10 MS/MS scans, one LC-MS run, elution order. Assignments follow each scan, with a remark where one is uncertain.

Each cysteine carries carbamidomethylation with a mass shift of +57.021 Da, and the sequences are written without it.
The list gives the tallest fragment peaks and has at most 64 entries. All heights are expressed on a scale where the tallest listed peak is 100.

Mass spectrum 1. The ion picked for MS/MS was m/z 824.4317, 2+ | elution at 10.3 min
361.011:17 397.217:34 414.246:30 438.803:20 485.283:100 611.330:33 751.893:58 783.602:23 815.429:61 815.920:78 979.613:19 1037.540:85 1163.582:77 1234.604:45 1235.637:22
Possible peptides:
- GAPASARPAPASEAPAAR (0.60)
- something else (0.40)
Labelled peaks: 414.25 is y4 | 485.28 is y5 | 1037.54 is y11 | 611.33 is b7 | 1163.58 is b13 | 397.22 is y4-NH3 | 751.89 is y16-NH3²⁺ | 815.43 is precursor-H2O²⁺ | 815.92 is precursor-NH3²⁺

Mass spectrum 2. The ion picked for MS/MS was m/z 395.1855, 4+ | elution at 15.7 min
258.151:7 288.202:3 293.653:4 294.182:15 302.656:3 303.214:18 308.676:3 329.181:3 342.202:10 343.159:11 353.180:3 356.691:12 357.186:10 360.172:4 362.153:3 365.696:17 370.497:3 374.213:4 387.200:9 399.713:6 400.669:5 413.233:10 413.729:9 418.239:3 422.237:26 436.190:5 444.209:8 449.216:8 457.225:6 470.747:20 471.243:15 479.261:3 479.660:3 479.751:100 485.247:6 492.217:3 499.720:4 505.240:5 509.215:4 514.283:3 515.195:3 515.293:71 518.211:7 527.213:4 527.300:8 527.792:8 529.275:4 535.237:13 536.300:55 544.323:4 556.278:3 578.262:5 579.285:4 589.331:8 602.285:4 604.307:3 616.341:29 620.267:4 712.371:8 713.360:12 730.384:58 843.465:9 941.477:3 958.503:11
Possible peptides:
- PHVDESDGGKFDFK (0.70)
- something else (0.30)
Labelled peaks: 294.18 is y2 | 556.28 is y4 | 399.71 is y7²⁺ | 457.23 is y8²⁺ | 449.22 is b4 | 578.26 is b5

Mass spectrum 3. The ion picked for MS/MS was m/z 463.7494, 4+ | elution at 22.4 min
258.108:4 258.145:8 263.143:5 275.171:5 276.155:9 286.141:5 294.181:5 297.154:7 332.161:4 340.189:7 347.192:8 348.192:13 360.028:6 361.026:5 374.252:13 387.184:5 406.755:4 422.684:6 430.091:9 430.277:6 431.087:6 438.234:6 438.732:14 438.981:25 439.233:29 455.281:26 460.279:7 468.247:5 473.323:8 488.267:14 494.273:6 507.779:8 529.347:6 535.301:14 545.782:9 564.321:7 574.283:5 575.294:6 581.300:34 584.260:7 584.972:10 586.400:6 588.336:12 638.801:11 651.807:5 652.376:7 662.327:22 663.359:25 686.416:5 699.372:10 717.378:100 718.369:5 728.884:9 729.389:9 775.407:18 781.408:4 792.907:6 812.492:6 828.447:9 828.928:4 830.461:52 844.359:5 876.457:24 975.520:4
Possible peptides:
- VPAQMPPEAPPELVAKR plus a sodium ion in place of a proton (+21.982 Da), site not determined (0.90)
Labelled peaks: 374.25 is y3 | 473.32 is y4 | 586.40 is y5 | 812.49 is y7 | 406.76 is y7²⁺ | 455.28 is y8²⁺ | 663.36 is y12²⁺ | 728.88 is y13²⁺ | 792.91 is y14²⁺ | 828.45 is y15²⁺ | 584.97 is y16³⁺ | 438.98 is y16⁴⁺ | 439.23 is y16⁴⁺ 13C | 729.39 is y13²⁺ 13C

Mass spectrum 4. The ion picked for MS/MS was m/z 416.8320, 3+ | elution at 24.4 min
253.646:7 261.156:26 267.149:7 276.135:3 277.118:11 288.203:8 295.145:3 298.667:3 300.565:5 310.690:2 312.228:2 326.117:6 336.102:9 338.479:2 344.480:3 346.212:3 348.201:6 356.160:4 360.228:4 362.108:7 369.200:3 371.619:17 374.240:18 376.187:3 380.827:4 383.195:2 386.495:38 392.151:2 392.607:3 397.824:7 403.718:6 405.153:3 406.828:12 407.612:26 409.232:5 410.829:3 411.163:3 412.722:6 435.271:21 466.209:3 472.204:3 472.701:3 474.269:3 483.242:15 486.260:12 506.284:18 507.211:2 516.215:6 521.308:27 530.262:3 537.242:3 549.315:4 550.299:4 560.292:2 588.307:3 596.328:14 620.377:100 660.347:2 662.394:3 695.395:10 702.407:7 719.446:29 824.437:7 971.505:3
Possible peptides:
- GCSPCVDFLR + a calcium ion in place of two protons (+37.947 Da) (site open) (0.35)
- something else (0.65)
Labelled peaks: 288.20 is y2 | 435.27 is y3 | 472.70 is y7²⁺ | 516.22 is y8²⁺ | 344.48 is y8³⁺ | 397.82 is y9³⁺ | 507.21 is y8-H2O²⁺ | 410.83 is precursor-H2O³⁺ | 411.16 is precursor-NH3³⁺

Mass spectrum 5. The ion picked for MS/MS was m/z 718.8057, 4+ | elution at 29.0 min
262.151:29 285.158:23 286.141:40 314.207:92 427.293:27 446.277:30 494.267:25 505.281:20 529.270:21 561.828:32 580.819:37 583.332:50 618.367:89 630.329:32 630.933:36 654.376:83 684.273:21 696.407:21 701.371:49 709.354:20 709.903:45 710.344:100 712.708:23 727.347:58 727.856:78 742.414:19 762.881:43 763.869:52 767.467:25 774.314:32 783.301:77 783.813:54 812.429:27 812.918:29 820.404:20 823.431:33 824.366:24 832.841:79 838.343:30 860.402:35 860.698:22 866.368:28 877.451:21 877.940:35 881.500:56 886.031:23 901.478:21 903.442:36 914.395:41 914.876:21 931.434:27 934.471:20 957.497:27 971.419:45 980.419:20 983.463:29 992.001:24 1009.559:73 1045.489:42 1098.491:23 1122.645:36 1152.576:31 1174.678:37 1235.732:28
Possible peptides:
- LYGHSSASGANYVSNEVDCLTDFEAK with a calcium ion in place of two protons (+37.947 Da); the site is not settled (0.40)
- something else (0.60)
Labelled peaks: 494.27 is y4 | 710.34 is y6 | 823.43 is y7 | 983.46 is y8 | 1098.49 is y9 | 914.40 is y15²⁺ | 860.40 is b9 | 931.43 is b10 | 1045.49 is b11 | 838.34 is b16²⁺ | 774.31 is y13-H2O²⁺ | 903.44 is a10

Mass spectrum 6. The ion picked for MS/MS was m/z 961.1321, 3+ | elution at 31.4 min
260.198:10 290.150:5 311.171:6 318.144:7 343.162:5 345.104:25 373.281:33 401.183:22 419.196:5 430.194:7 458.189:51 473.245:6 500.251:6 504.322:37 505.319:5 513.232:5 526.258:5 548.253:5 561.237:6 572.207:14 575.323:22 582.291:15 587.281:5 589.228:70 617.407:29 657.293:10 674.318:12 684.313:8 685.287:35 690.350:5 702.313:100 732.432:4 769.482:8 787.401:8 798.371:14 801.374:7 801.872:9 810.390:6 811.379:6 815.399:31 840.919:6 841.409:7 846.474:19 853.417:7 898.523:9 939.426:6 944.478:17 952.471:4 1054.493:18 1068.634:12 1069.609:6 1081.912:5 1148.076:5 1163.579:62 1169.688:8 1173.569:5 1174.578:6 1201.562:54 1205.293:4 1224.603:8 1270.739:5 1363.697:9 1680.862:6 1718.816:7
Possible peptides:
- GGPNVRDDSGVFPGYTVPNVYDPMISK (0.90)
Precursor error: -0.3 ppm
Labelled peaks: 575.32 is y5 | 690.35 is y6 | 853.42 is y7 | 1163.58 is y10 | 582.29 is y10²⁺ | 1363.70 is y12 | 840.92 is y15²⁺ | 811.38 is b8 | 1054.49 is b11 | 1201.56 is b12 | 1718.82 is b17 | 801.37 is b16-H2O²⁺ | 801.87 is b16-NH3²⁺ | 1173.57 is a12 | 311.17 is internal-PNV | 318.14 is internal-PGY | 419.20 is internal-PGYT | 1174.58 is a12 13C

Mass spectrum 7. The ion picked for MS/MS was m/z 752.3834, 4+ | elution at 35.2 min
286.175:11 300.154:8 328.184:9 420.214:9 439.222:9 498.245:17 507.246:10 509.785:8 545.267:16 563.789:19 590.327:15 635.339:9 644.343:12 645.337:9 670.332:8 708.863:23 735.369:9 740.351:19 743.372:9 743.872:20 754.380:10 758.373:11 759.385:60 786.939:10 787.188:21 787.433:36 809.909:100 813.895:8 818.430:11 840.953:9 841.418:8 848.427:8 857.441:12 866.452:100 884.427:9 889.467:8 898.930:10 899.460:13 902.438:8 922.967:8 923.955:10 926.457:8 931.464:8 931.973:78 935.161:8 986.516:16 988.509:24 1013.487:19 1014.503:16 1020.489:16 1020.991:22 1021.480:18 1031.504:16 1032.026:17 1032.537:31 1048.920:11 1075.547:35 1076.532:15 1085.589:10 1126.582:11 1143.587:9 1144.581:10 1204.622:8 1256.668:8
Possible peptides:
- TALQN(deam)AASVSSLMLTTEAMVAERPKEEK (0.80)
- TALQ(deam)NAASVSSLMLTTEAMVAERPKEEK (0.10)
Same sequence; the site is what is uncertain.
Labelled peaks (top candidate): 986.52 is y8 | 1085.59 is y9 | 644.34 is y11²⁺ | 708.86 is y12²⁺ | 759.39 is y13²⁺ | 809.91 is y14²⁺ | 866.45 is y15²⁺ | 931.97 is y16²⁺ | 988.51 is y17²⁺ | 1032.03 is y18²⁺ | 1075.55 is y19²⁺ | 286.18 is b3 | 758.37 is b8 | 857.44 is b9 | 1031.50 is b11 | 1144.58 is b12 | 635.34 is y11-H2O²⁺ | 922.97 is y16-H2O²⁺ | 740.35 is b8-H2O | 926.46 is b10-H2O | 1013.49 is b11-H2O | 1126.58 is b12-H2O | 300.15 is internal-VAE

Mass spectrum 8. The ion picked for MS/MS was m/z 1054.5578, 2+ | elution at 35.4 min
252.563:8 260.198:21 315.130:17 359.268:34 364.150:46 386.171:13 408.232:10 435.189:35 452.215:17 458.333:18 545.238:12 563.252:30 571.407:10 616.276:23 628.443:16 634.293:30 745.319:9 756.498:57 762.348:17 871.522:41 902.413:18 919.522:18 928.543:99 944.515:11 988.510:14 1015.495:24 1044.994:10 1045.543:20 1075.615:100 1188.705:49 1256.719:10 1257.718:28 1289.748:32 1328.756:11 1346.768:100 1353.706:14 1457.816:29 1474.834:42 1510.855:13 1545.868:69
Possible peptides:
- TFDAQAQGTLFGN(deam)GAGLVVLK (0.99)
Precursor error: +2.9 ppm
Labelled peaks: 260.20 is y2 | 359.27 is y3 | 458.33 is y4 | 571.41 is y5 | 628.44 is y6 | 756.50 is y8 | 871.52 is y9 | 928.54 is y10 | 1075.62 is y11 | 1188.71 is y12 | 1289.75 is y13 | 1346.77 is y14 | 1474.83 is y15 | 1545.87 is y16 | 364.15 is b3 | 435.19 is b4 | 563.25 is b5 | 634.29 is b6 | 762.35 is b7 | 1328.76 is y14-H2O | 1457.82 is y15-NH3 | 545.24 is b5-H2O | 616.28 is b6-H2O | 745.32 is b7-NH3 | 902.41 is b9-H2O | 1015.50 is b10-H2O | 1045.54 is precursor-H2O²⁺ | 315.13 is internal-DAQ | 386.17 is internal-DAQA

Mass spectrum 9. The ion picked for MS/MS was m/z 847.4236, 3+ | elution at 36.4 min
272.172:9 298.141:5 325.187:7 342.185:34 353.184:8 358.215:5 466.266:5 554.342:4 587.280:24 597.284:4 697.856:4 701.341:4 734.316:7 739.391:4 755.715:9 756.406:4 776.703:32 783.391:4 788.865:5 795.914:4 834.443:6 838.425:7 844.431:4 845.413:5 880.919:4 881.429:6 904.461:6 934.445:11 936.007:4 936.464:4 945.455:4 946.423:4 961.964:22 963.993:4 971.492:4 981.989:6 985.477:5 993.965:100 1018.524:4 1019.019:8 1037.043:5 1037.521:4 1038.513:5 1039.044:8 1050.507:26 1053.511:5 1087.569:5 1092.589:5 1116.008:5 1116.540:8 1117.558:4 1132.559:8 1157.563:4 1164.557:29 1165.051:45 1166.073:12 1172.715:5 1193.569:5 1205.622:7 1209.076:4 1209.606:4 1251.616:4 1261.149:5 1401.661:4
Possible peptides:
- VLPMLPEALSSHW(diox)LSLM(ox)PGEER (0.80)
- something else (0.20)
Labelled peaks: 587.28 is y5 | 734.32 is y6 | 934.45 is y8 | 788.87 is y13²⁺ | 845.41 is y14²⁺ | 880.92 is y15²⁺ | 945.46 is y16²⁺ | 993.97 is y17²⁺ | 1050.51 is y18²⁺ | 1116.01 is y19²⁺ | 1164.56 is y20²⁺ | 776.70 is y20³⁺ | 554.34 is b5 | 961.96 is y17-CH4SO²⁺ | 1132.56 is y20-CH4SO²⁺ | 838.43 is b15-H2O²⁺ | 298.14 is internal-PEA | 342.19 is internal-LPM | 881.43 is y15²⁺ 13C | 1165.05 is y20²⁺ 13C

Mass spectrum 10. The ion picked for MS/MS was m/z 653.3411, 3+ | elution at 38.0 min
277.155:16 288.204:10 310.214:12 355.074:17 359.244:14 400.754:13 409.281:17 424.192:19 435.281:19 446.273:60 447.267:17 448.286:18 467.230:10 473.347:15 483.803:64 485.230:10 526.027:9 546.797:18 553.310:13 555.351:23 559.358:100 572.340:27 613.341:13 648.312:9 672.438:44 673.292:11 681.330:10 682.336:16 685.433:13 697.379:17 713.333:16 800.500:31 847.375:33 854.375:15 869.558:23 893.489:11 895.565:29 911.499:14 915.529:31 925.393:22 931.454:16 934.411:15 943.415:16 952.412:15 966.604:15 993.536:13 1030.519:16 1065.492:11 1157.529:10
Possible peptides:
- AGSPATGN(deam)GGTAVDQLLSALR with an M+1 precursor (0.90)
Labelled peaks: 288.20 is y2 | 359.24 is y3 | 446.27 is y4 | 559.36 is y5 | 672.44 is y6 | 800.50 is y7 | 400.75 is y7²⁺ | 915.53 is y8 | 943.42 is b12 | 467.23 is b6-H2O

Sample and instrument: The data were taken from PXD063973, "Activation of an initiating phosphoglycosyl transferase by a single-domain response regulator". Organism: Myxococcus xanthus DK 1622. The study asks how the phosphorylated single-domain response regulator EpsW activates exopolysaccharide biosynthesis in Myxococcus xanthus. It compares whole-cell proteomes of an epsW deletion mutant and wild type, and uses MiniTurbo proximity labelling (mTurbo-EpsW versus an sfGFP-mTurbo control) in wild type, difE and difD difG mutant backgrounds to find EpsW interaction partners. Sample conditions: strain: DK1622 background; material: cells. Digestion protease: trypsin. Fragmentation by HCD; spectra measured on Orbitrap Exploris 480.